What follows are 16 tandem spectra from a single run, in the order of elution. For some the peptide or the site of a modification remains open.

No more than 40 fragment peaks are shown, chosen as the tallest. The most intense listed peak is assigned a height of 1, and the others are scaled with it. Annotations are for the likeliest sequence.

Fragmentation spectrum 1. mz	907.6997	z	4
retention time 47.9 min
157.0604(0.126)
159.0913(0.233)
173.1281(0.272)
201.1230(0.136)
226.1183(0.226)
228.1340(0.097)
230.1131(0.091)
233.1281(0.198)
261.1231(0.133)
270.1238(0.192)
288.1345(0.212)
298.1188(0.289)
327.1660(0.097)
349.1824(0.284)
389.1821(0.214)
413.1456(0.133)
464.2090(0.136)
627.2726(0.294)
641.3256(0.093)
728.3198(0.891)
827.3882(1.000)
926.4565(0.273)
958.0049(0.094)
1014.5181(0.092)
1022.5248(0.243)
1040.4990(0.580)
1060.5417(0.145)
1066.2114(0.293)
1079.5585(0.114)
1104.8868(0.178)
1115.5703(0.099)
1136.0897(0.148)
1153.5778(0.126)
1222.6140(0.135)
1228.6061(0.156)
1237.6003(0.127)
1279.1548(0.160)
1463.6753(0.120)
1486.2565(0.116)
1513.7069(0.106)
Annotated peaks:
349.1824: y3 +SSR
464.2090: y4 +D
627.2726: y5 +Y
728.3198: y6 +T
827.3882: y7 +V
926.4565: y8 +V
1040.4990: y9 +N
1153.5778: y10 +I
1014.5181: y17++
1486.2565: y26++
1066.2114: y28+++ +PQ
1237.6003: b21++
298.1188: b2-H2O
413.1456: b3-H2O
288.1345: a2
173.1281: int. VT-CO
201.1230: int. VT
226.1183: int. PQ
228.1340: int. QV
230.1131: int. QT
327.1660: int. PQT
641.3256: int. PQTSQV
159.0913: immonium W
Assignment: EWDPQTSQVLAKSERNVFTQEINVVTYDSSR with an M+1 precursor
Conf.: high, 90%
Next best: none
Modifications: none; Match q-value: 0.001; Protein's organism: Drosophila melanogaster; Residues the ladder does not order: E1-D3, P4-Q5, T6-E14, R15-E21, S29-R31

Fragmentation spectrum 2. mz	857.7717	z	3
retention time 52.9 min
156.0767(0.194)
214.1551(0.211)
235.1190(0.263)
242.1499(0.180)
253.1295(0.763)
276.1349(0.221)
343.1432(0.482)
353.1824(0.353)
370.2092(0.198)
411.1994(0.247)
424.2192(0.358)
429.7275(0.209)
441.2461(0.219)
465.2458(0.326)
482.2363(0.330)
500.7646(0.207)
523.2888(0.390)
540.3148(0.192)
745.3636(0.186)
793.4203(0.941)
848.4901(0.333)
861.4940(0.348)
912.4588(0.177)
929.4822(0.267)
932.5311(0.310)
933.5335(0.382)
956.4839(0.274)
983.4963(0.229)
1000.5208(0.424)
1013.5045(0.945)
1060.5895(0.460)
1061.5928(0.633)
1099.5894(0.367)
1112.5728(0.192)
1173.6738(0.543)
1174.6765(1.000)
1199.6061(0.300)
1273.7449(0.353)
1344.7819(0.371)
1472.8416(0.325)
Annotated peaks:
156.0767: y1 +H
253.1295: y2 +P
411.1994: y4 +SA
482.2363: y5 +A
793.4203: y8 +PTI
956.4839: y9 +Y
1013.5045: y10 +G
1112.5728: y11 +V
1199.6061: y12 +S
276.1349: b2 +FQ
745.3636: b7
929.4822: b9 +LA
1000.5208: b10 +A
1099.5894: b11 +V
235.1190: y2-H2O
912.4588: b9-NH3
983.4963: b10-NH3
242.1499: int. AAV
370.2092: int. ANLA
Assignment: FQQGVANLAAVC[Carbamidomethyl]LSVGYPTIASAPH
Conf.: very high, 99%
Next best: none
Modifications: carbamidomethylation on C12; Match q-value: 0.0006; Protein's organism: Drosophila melanogaster; Cleavage: one end was not made by the enzyme; Residues the ladder does not order: F1-Q2, Q3-N7, L8-A9, C12-L13, P18-I20, S22-A23

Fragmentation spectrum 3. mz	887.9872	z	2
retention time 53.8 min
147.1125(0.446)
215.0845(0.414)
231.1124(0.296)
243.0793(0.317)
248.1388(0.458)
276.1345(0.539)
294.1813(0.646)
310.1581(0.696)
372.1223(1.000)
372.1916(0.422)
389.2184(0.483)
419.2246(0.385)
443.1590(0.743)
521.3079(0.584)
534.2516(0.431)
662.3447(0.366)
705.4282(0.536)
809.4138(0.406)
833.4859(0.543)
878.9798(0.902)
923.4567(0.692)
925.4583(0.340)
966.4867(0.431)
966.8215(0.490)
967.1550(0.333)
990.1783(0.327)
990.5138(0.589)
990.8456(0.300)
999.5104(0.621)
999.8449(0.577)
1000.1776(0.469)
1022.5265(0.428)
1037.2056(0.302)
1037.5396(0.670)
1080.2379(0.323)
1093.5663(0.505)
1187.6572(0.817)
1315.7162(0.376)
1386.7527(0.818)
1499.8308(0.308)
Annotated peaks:
147.1125: y1 +K
294.1813: y2 +F
521.3079: y4 +NL
705.4282: y6 +AI
833.4859: y7 +Q
1187.6572: y8 +K[Biotin]
1315.7162: y9 +Q
1386.7527: y10 +A
1499.8308: y11 +L
276.1345: b2 +QF
389.2184: b3 +L
372.1916: b3-NH3
925.4583: b6-NH3
248.1388: a2
878.9798: prec-H2O++
Assignment: QFLAQK[Biotin]QAINLFK
Conf.: high, 90%
Next best: none
Modifications: biotinylation on K6; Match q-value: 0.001; Protein's organism: Drosophila melanogaster; Residues the ladder does not order: Q1-F2, A8-I9, N10-L11

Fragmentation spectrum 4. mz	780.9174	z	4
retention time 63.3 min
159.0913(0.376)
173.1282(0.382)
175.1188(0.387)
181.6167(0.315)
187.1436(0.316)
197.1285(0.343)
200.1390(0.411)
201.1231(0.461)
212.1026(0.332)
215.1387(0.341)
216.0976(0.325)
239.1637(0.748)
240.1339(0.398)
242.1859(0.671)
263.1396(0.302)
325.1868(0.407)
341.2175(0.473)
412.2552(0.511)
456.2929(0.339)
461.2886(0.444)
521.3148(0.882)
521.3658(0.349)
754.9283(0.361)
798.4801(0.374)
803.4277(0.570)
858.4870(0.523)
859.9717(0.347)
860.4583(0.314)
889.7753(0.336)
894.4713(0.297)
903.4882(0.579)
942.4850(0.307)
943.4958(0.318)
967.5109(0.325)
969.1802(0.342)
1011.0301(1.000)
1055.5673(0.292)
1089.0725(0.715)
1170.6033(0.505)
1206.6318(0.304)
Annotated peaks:
175.1188: y1 +R
803.4277: y14++
859.9717: y15++ +L
903.4882: y16++ +S
967.5109: y17++ +Q
1011.0301: y18++ +S
1089.0725: y20++ +GV
1170.6033: y21++ +Y
341.2175: b3 +[Carbamidomethyl]-VLA
412.2552: b4 +A
894.4713: y16-H2O++
242.1859: a2
Assignment: [Carbamidomethyl]-VLAAVGAAAYGVSQSLYTVEGGHRAIIFSR
Conf.: very low, 35%
Next best: none of these (moderate, 65%)

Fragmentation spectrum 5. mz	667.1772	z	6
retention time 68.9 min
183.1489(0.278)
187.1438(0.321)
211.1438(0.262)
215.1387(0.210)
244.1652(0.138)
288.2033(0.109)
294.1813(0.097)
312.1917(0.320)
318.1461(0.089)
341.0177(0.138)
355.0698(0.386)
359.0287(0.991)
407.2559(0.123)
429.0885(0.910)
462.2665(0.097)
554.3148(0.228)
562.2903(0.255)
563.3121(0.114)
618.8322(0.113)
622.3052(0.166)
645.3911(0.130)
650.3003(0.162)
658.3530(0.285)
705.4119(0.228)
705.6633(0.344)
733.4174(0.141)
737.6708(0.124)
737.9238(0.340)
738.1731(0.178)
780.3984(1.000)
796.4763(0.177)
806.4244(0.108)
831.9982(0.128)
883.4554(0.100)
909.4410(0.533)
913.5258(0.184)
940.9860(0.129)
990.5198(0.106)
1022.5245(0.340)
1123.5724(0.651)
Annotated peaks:
288.2033: y2 +IR
462.2665: y4 +SS
563.3121: y5 +T
806.4244: y15++
215.1387: b2 +TL
940.9860: b16++
990.5198: b17++ +V
883.4554: b8-NH3
187.1438: a2
Assignment: TLLSDVDRPHPKYNLMVMQ[Deamidated]FGQVLAHDISQTSSIR
Conf.: low, 45%
Next best: TLLSDVDRPHPKYNLMVMQFGQVLAHDISQTSSIR with an M+1 precursor (very low, 5%); none of these (low, 50%)
Either deamidation, or the instrument picked a heavier isotope.

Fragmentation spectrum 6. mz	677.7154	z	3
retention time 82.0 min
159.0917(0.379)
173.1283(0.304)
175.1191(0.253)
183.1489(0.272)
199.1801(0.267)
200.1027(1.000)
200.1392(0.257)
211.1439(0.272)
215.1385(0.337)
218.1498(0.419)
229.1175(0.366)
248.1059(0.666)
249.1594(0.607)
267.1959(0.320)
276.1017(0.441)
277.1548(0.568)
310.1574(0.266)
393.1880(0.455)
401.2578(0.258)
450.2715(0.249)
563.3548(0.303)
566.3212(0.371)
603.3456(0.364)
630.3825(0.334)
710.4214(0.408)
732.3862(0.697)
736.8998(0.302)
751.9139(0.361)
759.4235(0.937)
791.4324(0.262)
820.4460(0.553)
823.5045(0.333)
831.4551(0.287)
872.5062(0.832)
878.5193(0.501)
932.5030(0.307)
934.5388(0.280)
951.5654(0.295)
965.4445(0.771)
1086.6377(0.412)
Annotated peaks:
218.1498: y2 +AK
630.3825: y6
759.4235: y7 +E
872.5062: y8 +I
1086.6377: y10 +TL
878.5193: y15++
276.1017: b2 +[Carbamidomethyl]-SM
736.8998: b12++
200.1392: y2-H2O
248.1059: a2
159.0917: immonium W
Assignment: [Carbamidomethyl]-SMVKKWQTLIEAIVEAK
Conf.: very low, 30%
Next best: SM[Carbamidomethyl]VKKWQTLIEAIVEAK (very low, 5%); none of these (moderate, 65%)
The peaks do not settle the modification site.

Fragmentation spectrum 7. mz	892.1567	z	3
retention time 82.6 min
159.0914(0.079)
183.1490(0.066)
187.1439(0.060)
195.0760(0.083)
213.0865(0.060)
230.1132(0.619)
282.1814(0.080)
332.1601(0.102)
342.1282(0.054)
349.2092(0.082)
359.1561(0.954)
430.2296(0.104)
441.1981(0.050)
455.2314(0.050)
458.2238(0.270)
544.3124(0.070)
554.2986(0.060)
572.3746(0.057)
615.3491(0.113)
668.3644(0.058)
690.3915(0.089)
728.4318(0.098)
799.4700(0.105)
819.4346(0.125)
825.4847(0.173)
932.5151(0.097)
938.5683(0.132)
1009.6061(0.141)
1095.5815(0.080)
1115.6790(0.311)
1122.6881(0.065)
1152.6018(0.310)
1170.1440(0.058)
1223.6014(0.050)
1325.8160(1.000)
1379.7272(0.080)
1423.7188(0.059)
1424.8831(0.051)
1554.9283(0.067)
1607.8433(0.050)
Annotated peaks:
690.3915: y6
819.4346: y7 +E
932.5151: y8 +I
1095.5815: y9 +Y
1152.6018: y10 +G
1379.7272: y13 +GAV
282.1814: b3-H2O
Assignment: VTVLETPPM[Oxidation]IVVGAVGYIETPFGLR
Conf.: high, 85%
Next best: none of these (very low, 15%)
Modifications: oxidation on M9; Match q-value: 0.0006; Cleavage: one end was not made by the enzyme; Residues the ladder does not order: V1-V12, G13-V15, T20-R25

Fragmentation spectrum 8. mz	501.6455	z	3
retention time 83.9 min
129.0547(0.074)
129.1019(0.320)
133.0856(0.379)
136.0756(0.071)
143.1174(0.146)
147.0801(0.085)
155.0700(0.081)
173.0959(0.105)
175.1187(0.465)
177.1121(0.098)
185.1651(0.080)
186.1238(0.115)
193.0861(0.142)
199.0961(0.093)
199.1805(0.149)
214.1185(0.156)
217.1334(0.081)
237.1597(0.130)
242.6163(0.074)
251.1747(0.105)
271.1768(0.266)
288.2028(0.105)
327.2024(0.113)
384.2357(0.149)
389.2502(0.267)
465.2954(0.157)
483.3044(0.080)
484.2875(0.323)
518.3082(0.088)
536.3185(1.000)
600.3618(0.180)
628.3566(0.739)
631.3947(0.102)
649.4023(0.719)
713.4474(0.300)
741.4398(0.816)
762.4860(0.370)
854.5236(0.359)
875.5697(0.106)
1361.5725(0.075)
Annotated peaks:
175.1187: y1 +R
288.2028: y2 +I
389.2502: y3 +T
536.3185: y4 +F
649.4023: y5 +I
762.4860: y6 +L
875.5697: y7 +L
384.2357: b3 +[Carbamidomethyl]-RVA
628.3566: b5 +PF
741.4398: b6 +L
854.5236: b7 +L
271.1768: y2-NH3
186.1238: y3-H2O++
518.3082: y4-H2O
631.3947: y5-H2O
600.3618: a5
713.4474: a6
Assignment: [Carbamidomethyl]-RVAPFLLIFTIR
Conf.: moderate, 70%
Next best: none of these (very low, 30%)

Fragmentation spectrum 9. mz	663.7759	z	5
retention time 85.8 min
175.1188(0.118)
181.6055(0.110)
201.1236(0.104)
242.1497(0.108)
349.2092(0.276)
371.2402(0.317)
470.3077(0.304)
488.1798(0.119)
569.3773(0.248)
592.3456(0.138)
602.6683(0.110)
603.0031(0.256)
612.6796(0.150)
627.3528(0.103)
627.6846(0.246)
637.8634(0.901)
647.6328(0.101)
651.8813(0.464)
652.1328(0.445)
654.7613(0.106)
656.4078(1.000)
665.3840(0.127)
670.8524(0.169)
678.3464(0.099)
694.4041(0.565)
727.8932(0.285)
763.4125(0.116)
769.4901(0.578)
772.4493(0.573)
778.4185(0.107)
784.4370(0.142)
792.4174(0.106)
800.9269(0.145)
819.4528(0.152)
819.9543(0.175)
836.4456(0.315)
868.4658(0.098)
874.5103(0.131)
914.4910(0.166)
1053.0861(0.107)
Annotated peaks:
592.3456: y5
637.8634: y12++
694.4041: y13++ +L
772.4493: y15++ +GV
800.9269: b15++
836.4456: b16++ +A
914.4910: b18++ +VG
763.4125: b7-H2O
792.4174: b15-NH3++
242.1497: int. GLA
Assignment: QAKPLENFTMKGLAAAVGVLGVARLADANFLK with an M+1 precursor
Conf.: high, 90%
Next best: none
Modifications: none; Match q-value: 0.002; Protein's organism: Drosophila melanogaster; Residues the ladder does not order: Q1-A15, G21-D27, A28-K32

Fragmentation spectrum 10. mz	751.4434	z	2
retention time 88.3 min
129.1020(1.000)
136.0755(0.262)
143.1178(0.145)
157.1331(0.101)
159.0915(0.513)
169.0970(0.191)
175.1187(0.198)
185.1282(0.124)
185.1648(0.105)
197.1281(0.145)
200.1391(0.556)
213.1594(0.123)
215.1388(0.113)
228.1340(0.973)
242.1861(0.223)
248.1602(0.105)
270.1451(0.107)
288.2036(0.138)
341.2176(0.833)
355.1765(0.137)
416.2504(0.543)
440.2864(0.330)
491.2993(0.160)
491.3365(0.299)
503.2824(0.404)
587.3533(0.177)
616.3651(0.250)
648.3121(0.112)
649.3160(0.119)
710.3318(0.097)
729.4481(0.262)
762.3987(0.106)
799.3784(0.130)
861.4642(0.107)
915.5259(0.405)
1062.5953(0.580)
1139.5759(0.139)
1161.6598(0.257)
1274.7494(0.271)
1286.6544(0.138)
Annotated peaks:
248.1602: y2 +TK
416.2504: y4 +PA
503.2824: y5 +S
616.3651: y6 +L
729.4481: y7 +L
915.5259: y8 +W
1062.5953: y9 +F
1161.6598: y10 +V
1274.7494: y11 +L
228.1340: b2 +[Carbamidomethyl]-VA
341.2176: b3 +L
440.2864: b4 +V
587.3533: b5 +F
129.1020: a1
200.1391: a2
157.1331: int. AL-CO
169.0970: int. PA
185.1282: int. AL
185.1648: int. LV-CO
213.1594: int. LV
270.1451: int. PAT
159.0915: immonium W
Assignment: [Carbamidomethyl]-VALVFWLLSPATK
Conf.: moderate, 70%
Next best: none of these (very low, 30%)

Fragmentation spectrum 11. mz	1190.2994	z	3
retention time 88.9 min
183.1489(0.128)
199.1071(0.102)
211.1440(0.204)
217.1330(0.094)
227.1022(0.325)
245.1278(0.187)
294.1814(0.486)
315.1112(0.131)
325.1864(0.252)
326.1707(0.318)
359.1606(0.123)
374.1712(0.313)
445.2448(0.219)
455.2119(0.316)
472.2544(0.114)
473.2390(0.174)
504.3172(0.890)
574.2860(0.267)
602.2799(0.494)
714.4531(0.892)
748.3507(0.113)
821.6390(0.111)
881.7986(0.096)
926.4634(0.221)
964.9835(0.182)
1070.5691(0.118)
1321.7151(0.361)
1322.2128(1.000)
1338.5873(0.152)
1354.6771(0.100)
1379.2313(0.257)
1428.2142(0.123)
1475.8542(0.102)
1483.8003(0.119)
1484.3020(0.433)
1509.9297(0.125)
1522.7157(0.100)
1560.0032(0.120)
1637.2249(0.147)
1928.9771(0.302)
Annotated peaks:
294.1814: y2 +FK
504.3172: y4 +PI
714.4531: y6 +PL
1321.7151: y23++
1483.8003: y26++ +PLN
245.1278: b2 +FP
374.1712: b3 +E
473.2390: b4 +V
602.2799: b5 +E
926.4634: b8 +PLN
217.1330: a2
445.2448: a4
574.2860: a5
183.1489: int. PL-CO
199.1071: int. PE-CO
211.1440: int. PL
227.1022: int. PE
325.1864: int. PLN
326.1707: int. PEV
455.2119: int. PEVE
1322.2128: y23++ isotope
1484.3020: y26++ isotope
Assignment: FPEVEPLNPPVLAISEVTFRYNPEDPLPIFK with an M+1 precursor
Conf.: high, 85%
Next best: none of these (very low, 15%)
Modifications: none; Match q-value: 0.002; Residues the ladder does not order: F1-P2, P6-N8, P9-D25, P26-L27, P28-I29, F30-K31

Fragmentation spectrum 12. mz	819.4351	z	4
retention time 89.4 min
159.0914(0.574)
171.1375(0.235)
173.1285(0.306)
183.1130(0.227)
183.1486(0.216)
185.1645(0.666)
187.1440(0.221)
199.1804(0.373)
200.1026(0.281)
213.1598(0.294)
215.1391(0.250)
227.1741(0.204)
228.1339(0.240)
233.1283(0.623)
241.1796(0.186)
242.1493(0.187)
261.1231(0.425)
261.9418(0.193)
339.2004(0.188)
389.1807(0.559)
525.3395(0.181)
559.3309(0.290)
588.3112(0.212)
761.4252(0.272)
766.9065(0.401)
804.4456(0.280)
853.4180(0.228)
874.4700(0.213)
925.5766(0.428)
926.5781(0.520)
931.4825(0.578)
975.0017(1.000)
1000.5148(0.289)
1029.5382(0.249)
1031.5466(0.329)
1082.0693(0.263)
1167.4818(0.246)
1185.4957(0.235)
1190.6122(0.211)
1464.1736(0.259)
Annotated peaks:
766.9065: y13++
931.4825: y16++ +DTL
975.0017: y17++ +S
1031.5466: y18++ +L
1082.0693: y19++ +T
227.1741: b2 +LI
525.3395: b5 +AQV
261.1231: y2-NH3
389.1807: y3-H2O
199.1804: a2
Assignment: LIAQVVGDVDTTLSDTLAELNVRVSKEEMK with an M+1 precursor
Conf.: low, 60%
Next best: none of these (low, 40%)

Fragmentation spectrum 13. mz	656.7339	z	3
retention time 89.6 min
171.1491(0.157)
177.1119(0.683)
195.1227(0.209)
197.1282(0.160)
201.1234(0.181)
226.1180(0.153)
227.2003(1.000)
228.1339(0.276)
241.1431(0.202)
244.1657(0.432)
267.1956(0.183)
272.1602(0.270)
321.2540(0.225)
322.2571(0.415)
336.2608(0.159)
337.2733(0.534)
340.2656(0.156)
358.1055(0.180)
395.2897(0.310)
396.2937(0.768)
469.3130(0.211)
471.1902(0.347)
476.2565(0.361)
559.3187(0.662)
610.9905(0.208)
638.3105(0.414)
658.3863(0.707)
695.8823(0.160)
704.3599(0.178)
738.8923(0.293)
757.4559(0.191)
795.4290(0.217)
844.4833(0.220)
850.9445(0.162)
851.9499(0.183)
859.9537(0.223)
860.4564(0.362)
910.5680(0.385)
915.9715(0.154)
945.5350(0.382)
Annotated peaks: none made
Assignment: unknown

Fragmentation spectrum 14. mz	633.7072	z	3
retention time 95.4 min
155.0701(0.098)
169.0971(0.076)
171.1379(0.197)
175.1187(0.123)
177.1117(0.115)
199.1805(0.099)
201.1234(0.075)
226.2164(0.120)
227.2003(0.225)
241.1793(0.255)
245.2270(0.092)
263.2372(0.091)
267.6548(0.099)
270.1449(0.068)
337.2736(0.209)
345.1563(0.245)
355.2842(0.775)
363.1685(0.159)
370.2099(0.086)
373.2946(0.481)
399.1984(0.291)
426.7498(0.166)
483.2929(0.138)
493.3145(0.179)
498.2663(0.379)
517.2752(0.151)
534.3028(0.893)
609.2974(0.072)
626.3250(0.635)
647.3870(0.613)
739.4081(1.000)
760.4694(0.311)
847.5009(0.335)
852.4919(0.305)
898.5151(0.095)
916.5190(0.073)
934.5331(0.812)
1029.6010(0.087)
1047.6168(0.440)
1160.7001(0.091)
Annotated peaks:
175.1187: y1 +R
534.3028: y4 +PYV
267.6548: y4++
647.3870: y5 +L
760.4694: y6 +I
847.5009: y7 +S
934.5331: y8 +S
1047.6168: y9 +L
1160.7001: y10 +I
399.1984: b3 +[Carbamidomethyl]-VNQ
498.2663: b4 +V
626.3250: b5 +Q
739.4081: b6 +I
852.4919: b7 +I
517.2752: y4-NH3
916.5190: y8-H2O
1029.6010: y9-H2O
609.2974: b5-NH3
201.1234: int. LS
Assignment: [Carbamidomethyl]-VNQVQIILSSILPYVR
Conf.: moderate, 65%
Next best: none of these (very low, 35%)

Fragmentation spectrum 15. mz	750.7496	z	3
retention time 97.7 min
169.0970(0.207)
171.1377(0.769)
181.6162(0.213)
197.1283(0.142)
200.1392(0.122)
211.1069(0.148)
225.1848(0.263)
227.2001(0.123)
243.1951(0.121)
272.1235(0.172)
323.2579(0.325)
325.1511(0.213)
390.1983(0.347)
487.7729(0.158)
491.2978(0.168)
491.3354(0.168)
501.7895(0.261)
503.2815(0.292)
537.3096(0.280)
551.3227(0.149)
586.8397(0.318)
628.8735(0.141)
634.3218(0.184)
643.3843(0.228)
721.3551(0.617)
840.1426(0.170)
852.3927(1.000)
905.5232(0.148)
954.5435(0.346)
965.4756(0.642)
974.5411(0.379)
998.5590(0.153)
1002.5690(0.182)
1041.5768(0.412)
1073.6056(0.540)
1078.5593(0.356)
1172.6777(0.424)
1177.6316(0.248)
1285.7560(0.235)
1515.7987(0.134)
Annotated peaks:
390.1983: y3 +NEK
503.2815: y4 +I
634.3218: y5 +M
721.3551: y6 +S
852.3927: y7 +M
965.4756: y8 +L
1078.5593: y9 +L
1177.6316: y10 +V
954.5435: y17++
1041.5768: y19++ +SS
169.0970: b2 +AP
974.5411: b10
487.7729: b10++
1073.6056: b11 +V
537.3096: b11++
1172.6777: b12 +V
586.8397: b12++
1285.7560: b13 +L
643.3843: b13++
325.1511: b4-H2O
272.1235: int. PSS
Assignment: APSSPPRPAIVVLLMSMINEK
Conf.: very high, 99%
Next best: none
Modifications: none; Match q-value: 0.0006; Cleavage: one end was not made by the enzyme; Residues the ladder does not order: A1-P2, P5-I10, N19-K21

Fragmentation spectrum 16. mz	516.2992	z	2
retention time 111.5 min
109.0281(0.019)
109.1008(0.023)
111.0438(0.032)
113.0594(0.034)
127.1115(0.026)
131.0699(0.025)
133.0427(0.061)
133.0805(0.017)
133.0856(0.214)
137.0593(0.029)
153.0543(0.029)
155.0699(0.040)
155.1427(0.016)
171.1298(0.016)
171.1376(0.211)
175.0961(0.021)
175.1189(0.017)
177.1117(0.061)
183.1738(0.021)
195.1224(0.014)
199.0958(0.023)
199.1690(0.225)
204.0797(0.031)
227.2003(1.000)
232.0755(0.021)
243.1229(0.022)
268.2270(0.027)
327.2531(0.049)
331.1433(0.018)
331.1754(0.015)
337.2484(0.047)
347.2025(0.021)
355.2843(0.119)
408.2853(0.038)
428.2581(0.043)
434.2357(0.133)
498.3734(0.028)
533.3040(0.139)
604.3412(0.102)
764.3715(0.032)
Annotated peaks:
175.1189: y1 +R
347.2025: y3 +TA
434.2357: y4 +S
533.3040: y5 +V
604.3412: y6 +A
764.3715: y7 +C[Carbamidomethyl]
268.2270: b1 +[Myristoyl]-G
428.2581: b2 +C[Carbamidomethyl]
133.0427: immonium C(cam)
Assignment: [Myristoyl]-GC[Carbamidomethyl]AVSTAR
Conf.: high, 90%
Next best: none
Modifications: myristoylation on the N-terminus and carbamidomethylation on C2; Protein's organism: Drosophila melanogaster; Residues the ladder does not order: T6-A7

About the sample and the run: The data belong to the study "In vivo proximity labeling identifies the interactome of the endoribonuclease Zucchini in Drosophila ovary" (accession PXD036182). The sample derives from Drosophila melanogaster. Conditions of this sample: material: ovary; genotype: transgenic Zucchini-TurboID; treatment: bait: Zucchini-TurboID; extract: streptavidin-enriched biotinylated peptides. Digestion of the proteins employed trypsin. Instrument and fragmentation method: Orbitrap Eclipse, HCD.